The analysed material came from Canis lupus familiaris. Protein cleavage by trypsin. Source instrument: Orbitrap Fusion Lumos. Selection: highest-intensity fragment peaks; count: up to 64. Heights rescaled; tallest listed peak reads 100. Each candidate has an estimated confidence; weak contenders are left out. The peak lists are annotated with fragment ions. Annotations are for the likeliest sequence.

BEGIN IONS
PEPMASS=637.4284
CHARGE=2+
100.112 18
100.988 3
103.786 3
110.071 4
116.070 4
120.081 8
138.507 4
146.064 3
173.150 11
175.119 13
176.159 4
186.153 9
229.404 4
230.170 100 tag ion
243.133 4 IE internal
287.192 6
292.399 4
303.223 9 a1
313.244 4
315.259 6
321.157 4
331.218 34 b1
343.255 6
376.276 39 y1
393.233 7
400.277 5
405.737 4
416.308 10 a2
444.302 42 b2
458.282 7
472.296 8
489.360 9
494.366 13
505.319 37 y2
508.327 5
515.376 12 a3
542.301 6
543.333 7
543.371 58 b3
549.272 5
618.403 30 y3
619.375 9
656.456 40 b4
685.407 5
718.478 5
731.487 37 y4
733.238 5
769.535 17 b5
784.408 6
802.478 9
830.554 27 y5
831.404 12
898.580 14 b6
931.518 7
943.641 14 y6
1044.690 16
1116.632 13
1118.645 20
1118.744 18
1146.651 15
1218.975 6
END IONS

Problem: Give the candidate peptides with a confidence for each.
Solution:
* [TMT6plex]-TLVIIEK[TMT6plex] (prob. 99%)

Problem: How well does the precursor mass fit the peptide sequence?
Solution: The error is 0.0 ppm relative to the theoretical m/z of 637.4284.

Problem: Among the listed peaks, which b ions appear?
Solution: b1, b2, b3, b4, b5 and b6.

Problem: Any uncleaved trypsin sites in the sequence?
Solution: No missed sites.